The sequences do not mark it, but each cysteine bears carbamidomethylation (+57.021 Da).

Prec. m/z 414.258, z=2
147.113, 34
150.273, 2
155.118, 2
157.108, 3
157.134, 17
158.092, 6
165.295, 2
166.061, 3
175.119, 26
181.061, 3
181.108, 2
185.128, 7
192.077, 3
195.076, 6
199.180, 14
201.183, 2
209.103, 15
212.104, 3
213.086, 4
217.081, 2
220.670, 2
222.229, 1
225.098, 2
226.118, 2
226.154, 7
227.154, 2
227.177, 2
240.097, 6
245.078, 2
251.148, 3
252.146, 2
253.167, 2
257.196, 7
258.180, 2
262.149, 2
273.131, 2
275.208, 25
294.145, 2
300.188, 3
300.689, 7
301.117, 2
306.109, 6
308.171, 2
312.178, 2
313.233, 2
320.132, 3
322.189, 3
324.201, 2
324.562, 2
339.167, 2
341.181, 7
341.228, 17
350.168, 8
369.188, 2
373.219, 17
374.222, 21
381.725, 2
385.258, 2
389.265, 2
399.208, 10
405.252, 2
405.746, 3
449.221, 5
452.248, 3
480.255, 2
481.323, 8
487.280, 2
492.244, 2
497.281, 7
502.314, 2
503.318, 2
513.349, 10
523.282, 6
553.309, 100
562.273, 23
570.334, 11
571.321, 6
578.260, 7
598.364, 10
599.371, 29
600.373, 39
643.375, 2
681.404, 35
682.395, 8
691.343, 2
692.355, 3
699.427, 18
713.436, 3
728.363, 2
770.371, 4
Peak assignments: 147.113 y1 +K | 275.208 y2 +K | 185.128 b2 +AL | 341.228 b3 +R | 553.309 b5 +PD | 681.404 b6 +K | 257.196 y2-H2O | 258.180 y2-NH3 | 324.201 b3-NH3 | 157.134 a2 | 313.233 a3 | 405.252 p-H2O^2 | 405.746 p-NH3^2 | 341.181 internal PDK | 369.188 internal RPD | 497.281 internal RPDK
Interpretation: ALRPDKK
How sure: speculative
Not ruled out: ALRDPKK, speculative

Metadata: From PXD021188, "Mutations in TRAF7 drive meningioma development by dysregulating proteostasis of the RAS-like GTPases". Material from Homo sapiens was analysed. Tryptic digests of meningeal cells; about 3 µg peptides on an Ultimate 3000 RSLCnano with in-house C18 column and 140 min gradient, coupled to a Q Exactive HF; data-dependent top-16 acquisition, positive mode, HCD. Experimental condition: material: primary meningeal cells; extract: tryptic digest, total proteome. The peptides result from digestion with trypsin. The peptides were measured on Q Exactive HF.